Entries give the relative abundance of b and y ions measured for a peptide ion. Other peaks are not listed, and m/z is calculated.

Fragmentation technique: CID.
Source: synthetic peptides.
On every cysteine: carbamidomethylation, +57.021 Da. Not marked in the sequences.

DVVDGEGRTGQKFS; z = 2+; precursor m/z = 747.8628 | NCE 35
(215.103) 4 [b2]; (253.118) 4 [y2]; (314.171) 3 [b3]; (381.213) 5 [y3]; (412.225) 3 [y7++]; (414.696) 2 [b8++];
(429.198) 7 [b4]; (440.735) 2 [y8++]; (465.220) 4 [b9++]; (486.219) 3 [b5]; (505.257) 1 [y9++]; (533.767) 68 [y10++];
(566.293) 6 [y5]; (591.281) 16 [y11++]; (615.262) 7 [b6]; (621.807) 4 [b12++]; (640.815) 35 [y12++]; (667.341) 7 [y6];
(672.284) 15 [b7]; (690.349) 32 [y13++]; (695.341) 100 [b13++]; (823.442) 2 [y7]; (828.385) 11 [b8]; (880.464) 24 [y8];
(929.432) 18 [b9]; (986.454) 6 [b10]; (1009.506) 2 [y9]; (1066.528) 26 [y10]; (1114.512) 25 [b11]; (1181.555) 14 [y11];
(1242.607) 12 [b12]; (1280.623) 5 [y12]

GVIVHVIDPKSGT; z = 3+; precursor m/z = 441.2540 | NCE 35
(157.097) 7 [b2]; (245.137) 2 [y5++]; (270.181) 3 [b3]; (303.192) 2 [b6++]; (359.734) 5 [b7++]; (417.248) 9 [b8++];
(477.256) 5 [y9++]; (489.267) 11 [y5]; (526.790) 17 [y10++]; (583.332) 100 [y11++]; (604.294) 8 [y6]; (605.377) 4 [b6]

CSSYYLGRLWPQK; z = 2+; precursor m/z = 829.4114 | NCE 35
(275.171) 1 [y2]; (335.102) 3 [b3]; (372.224) 33 [y3]; (414.248) 2 [y6++]; (442.759) 4 [y7++]; (494.221) 1 [b8++];
(498.165) 11 [b4]; (499.301) 2 [y8++]; (550.763) 3 [b9++]; (558.303) 7 [y4]; (580.832) 4 [y9++]; (643.803) 8 [b10++];
(661.229) 3 [b5]; (662.364) 4 [y10++]; (671.388) 8 [y5]; (692.329) 5 [b11++]; (705.880) 3 [y11++]; (749.396) 9 [y12++];
(756.359) 9 [b12++]; (774.313) 5 [b6]; (884.510) 18 [y7]; (987.435) 7 [b8]; (997.594) 13 [y8]; (1100.519) 14 [b9];
(1160.657) 9 [y9]; (1286.599) 100 [b10]; (1323.721) 7 [y10]; (1511.710) 4 [b12]

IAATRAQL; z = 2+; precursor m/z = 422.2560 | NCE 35
(132.102) 4 [y1]; (185.128) 38 [b2]; (256.166) 6 [b3]; (260.160) 6 [y2]; (330.195) 7 [y6++]; (331.198) 3 [y3];
(356.709) 60 [b7++]; (357.213) 12 [b4]; (365.714) 23 [y7++]; (487.299) 5 [y4]; (513.314) 7 [b5]; (584.352) 14 [b6];
(588.346) 14 [y5]; (659.383) 100 [y6]; (712.410) 12 [b7]; (730.421) 18 [y7]

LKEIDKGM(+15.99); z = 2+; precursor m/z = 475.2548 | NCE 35
(223.075) 6 [y2]; (242.186) 20 [b2]; (351.170) 15 [y3]; (371.229) 18 [b3]; (392.732) 13 [b7++]; (418.713) 28 [y7++];
(466.197) 97 [y4]; (484.313) 1 [b4]; (579.281) 31 [y5]; (599.340) 9 [b5]; (708.323) 100 [y6]; (727.435) 6 [b6]

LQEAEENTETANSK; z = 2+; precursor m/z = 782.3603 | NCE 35
(234.145) 5 [y2]; (242.150) 29 [b2]; (348.188) 16 [y3]; (371.193) 52 [b3]; (419.225) 26 [y4]; (442.230) 22 [b4];
(520.273) 59 [y5]; (571.272) 30 [b5]; (649.315) 28 [y6]; (661.789) 10 [y12++]; (700.315) 26 [b6]; (750.363) 57 [y7];
(814.358) 17 [b7]; (864.406) 48 [y8]; (915.405) 16 [b8]; (993.448) 100 [y9]; (1044.448) 24 [b9]; (1122.491) 78 [y10];
(1145.496) 16 [b10]; (1193.528) 97 [y11]; (1216.533) 19 [b11]; (1322.571) 93 [y12]; (1330.576) 15 [b12]; (1417.608) 9 [b13]

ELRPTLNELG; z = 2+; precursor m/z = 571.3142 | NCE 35
(189.123) 3 [y2]; (399.235) 7 [b3]; (432.209) 2 [y4]; (477.256) 22 [b8++]; (533.798) 100 [b9++]; (710.420) 4 [b6];
(743.393) 6 [y7]; (824.462) 3 [b7]; (899.495) 1 [y8]; (953.505) 17 [b8]